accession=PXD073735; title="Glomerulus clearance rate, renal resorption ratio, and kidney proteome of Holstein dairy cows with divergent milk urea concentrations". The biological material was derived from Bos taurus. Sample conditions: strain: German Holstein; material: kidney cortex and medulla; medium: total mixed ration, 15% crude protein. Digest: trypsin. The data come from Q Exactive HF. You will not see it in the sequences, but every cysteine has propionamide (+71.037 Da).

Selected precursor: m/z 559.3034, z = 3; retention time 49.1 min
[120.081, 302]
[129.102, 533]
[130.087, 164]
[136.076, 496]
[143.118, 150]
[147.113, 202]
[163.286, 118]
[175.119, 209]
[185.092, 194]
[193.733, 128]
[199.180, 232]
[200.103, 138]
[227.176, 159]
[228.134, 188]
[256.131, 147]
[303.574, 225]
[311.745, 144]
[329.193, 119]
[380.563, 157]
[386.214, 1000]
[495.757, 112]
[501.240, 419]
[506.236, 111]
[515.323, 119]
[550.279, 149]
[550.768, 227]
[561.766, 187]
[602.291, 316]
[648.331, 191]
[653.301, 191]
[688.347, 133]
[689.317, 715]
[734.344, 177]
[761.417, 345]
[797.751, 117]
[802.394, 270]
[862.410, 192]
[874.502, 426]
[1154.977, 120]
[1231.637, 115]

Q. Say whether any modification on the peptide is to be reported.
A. No, none.

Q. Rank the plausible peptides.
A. LKENYILLSTDGPGR (prob. 98%)

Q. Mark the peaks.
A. 386.214: y4+ | 689.317: y7+ | 136.076: imm Y | 874.502: b7+ | 501.240: y5+ | 761.417: b6+ | 602.291: y6+ | 802.394: y8+ | 199.180: internal-IL-CO | 175.119: y1+ | 648.331: b5+ | 227.176: internal-IL | 329.193: y3+

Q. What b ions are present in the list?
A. b5, b6 and b7.

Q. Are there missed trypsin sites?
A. The peptide has 1, after K2.